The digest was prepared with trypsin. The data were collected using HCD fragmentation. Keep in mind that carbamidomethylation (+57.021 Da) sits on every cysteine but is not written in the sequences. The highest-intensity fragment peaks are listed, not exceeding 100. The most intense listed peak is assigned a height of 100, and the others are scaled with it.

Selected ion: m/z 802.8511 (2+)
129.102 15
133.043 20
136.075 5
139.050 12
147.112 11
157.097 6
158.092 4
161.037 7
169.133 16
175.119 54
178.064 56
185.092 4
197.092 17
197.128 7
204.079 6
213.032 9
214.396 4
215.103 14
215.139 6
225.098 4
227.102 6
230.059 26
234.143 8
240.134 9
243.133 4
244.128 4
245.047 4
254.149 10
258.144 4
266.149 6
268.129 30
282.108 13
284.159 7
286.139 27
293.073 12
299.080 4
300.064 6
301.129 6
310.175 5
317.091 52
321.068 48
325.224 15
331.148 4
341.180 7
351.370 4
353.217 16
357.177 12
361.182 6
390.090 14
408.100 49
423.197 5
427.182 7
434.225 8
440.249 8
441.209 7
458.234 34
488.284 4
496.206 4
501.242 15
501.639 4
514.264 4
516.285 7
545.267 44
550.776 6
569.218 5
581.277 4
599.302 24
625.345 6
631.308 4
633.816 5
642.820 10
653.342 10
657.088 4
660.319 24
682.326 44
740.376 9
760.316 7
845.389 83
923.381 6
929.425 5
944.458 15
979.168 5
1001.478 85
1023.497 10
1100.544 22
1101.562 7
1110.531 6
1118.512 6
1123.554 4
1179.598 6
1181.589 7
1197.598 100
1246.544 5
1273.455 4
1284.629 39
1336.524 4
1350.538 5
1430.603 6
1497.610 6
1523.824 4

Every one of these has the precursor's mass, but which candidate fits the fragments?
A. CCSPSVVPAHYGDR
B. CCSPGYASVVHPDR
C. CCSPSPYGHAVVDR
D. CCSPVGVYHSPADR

Answer: D, CCSPVGVYHSPADR.

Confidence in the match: 0.99
Assigned peaks: 175.119 -> y1+, 361.182 -> y3+, 458.234 -> y4+, 545.267 -> y5+, 682.326 -> y6+, 845.389 -> y7+, 423.197 -> y7++, 944.458 -> y8+, 1001.478 -> y9+, 501.242 -> y9++, 1100.544 -> y10+, 550.776 -> y10++, 1197.598 -> y11+, 599.302 -> y11++, 1284.629 -> y12+, 642.820 -> y12++, 321.068 -> b2+, 408.100 -> b3+, 760.316 -> b7+, 923.381 -> b8+, 158.092 -> y1-NH3+, 441.209 -> y4-NH3+, 1179.598 -> y11-H2O+, 633.816 -> y12-H2O++, 390.090 -> b3-H2O+, 133.043 -> a1+, 293.073 -> a2+, 129.102 -> int. VG-CO, 157.097 -> int. VG, 169.133 -> int. PV-CO, 185.092 -> int. SP, 197.128 -> int. PV, 225.098 -> int. HS, 254.149 -> int. PVG, 266.149 -> int. SPV-H2O, 284.159 -> int. SPV, 301.129 -> int. YH, 341.180 -> int. SPVG, 353.217 -> int. PVGV, 653.342 -> int. PVGVYH, 136.075 -> Y immonium